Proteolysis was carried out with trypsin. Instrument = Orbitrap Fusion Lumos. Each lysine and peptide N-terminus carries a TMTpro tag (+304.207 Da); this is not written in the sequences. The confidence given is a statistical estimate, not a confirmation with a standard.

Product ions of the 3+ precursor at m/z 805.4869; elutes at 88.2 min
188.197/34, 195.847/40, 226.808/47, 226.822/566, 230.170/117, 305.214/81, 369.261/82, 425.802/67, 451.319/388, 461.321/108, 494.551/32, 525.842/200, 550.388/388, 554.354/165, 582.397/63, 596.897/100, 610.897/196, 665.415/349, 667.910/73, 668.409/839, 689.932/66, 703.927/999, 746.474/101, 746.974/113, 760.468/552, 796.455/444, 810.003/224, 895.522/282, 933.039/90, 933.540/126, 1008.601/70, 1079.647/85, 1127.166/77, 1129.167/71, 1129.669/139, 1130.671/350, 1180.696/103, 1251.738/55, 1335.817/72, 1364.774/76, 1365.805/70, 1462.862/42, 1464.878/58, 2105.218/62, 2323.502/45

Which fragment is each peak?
{"y1 +K": 451.319, "y2 +V": 550.388, "y3 +D": 665.415, "y4 +M": 796.455, "y5 +V": 895.522, "y6 +L": 1008.601, "y7 +A": 1079.647, "y10 +GLD": 1364.774, "b1^2 +K": 369.261, "b2^2 +L": 425.802, "b3^2 +A": 461.321, "b4^2 +E": 525.842, "b5^2 +G": 554.354, "b6^2 +L": 610.897, "b7 +D": 1335.817, "b7^2": 668.409, "b8^2 +A": 703.927, "b9^2 +L": 760.468, "b10^2 +V": 810.003, "b12^2 +MD": 933.039, "cleaved tag": 305.214, "b12^2 iso1": 933.540}

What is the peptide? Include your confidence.
KLAEGLDALVMDVK - 99%

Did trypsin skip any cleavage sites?
n = 1; after K1.

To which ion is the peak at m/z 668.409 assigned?
At m/z 668.409: b7^2, corresponding to the first 7 residues (KLAEGLD), charge 2+.

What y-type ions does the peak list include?
y1, y2, y3, y4, y5, y6, y7 and y10.